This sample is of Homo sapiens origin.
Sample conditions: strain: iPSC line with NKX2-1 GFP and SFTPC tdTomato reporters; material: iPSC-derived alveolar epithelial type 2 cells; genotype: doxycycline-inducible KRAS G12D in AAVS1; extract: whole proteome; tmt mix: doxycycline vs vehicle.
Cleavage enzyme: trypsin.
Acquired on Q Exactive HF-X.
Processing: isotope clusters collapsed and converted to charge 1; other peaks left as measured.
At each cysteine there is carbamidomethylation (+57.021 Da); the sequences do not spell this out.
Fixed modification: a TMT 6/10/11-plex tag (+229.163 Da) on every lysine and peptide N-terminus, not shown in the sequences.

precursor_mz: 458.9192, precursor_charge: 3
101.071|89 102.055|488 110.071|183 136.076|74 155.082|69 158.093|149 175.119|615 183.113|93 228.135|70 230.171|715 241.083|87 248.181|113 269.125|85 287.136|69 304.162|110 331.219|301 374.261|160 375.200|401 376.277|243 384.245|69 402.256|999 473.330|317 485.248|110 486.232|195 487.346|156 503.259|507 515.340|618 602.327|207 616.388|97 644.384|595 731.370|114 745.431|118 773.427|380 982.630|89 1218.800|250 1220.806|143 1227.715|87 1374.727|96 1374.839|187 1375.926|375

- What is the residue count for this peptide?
  It has 10 residues.

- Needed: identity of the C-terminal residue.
  It is arginine (R).

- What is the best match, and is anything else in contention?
  TAIEEVQAER 99%

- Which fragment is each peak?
  402.26 = b2, 230.17 = whole tag, 515.34 = b3, 175.12 = y1, 644.38 = b4, 503.26 = y4, 102.06 = imm E, 375.20 = y3, 773.43 = b5, 331.22 = b1, 602.33 = y5, 486.23 = y4-17, 374.26 = a2, 487.35 = a3, 158.09 = y1-17, 745.43 = a5, 731.37 = y6, 485.25 = y4-18, 304.16 = y2, 616.39 = a4, 101.07 = imm Q, 228.14 = int(VQ), 384.25 = b2-18, 287.14 = y2-17

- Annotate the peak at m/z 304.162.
  The peak at m/z 304.162 comes from y2, that is, the last 2 residues (ER), charge 1+.

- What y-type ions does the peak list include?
  y1, y2, y3, y4, y5 and y6.

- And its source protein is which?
  Prolyl 3-hydroxylase 1 (P3H1, Q32P28), residues 570 to 579.